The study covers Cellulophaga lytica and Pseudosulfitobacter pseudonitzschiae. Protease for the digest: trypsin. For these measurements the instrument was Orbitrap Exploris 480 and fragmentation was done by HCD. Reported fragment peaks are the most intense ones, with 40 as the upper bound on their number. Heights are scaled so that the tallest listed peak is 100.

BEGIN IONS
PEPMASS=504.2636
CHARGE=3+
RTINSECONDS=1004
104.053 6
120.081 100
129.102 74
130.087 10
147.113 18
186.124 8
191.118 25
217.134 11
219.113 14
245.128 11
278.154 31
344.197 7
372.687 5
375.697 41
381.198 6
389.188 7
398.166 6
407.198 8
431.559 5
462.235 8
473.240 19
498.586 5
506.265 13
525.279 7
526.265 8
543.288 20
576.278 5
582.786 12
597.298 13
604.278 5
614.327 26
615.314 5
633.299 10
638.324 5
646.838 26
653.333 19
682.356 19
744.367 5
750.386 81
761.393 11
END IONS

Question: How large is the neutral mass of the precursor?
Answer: By the relation M = (m/z − 1.00728) × 3, M is 1509.769 Da.

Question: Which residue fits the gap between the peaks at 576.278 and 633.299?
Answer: For a gap of 57.021, the match is glycine (G), with residue mass 57.021.

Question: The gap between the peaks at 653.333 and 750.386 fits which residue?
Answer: Here the gap is 97.053, a match for proline (P) with its residue mass of 97.053.

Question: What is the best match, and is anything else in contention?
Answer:
* FAKDNGKPFVEMK [confident, 99%]

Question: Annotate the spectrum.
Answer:
ion	m/z
immonium M	104.053
immonium F	120.081
y1-H2O	129.102
y1-NH3	130.087
y1	147.113
internal-GK	186.124
a2	191.118
internal-PF-CO	217.134
b2	219.113
internal-PF	245.128
y2	278.154
internal-PFV	344.197
b7-NH3++	372.687
y6++	375.697
b7++	381.198
y3-H2O	389.188
y3	407.198
y11+++	431.559
b4	462.235
internal-PFVE	473.240
precursor-NH3+++	498.586
y4	506.265
y9++	525.279
b5	576.278
y10++	582.786
internal-PFVEM	604.278
b6	633.299
y11-NH3++	638.324
y11++	646.838
y5	653.333
y12++	682.356
b7-NH3	744.367
y6	750.386
b7	761.393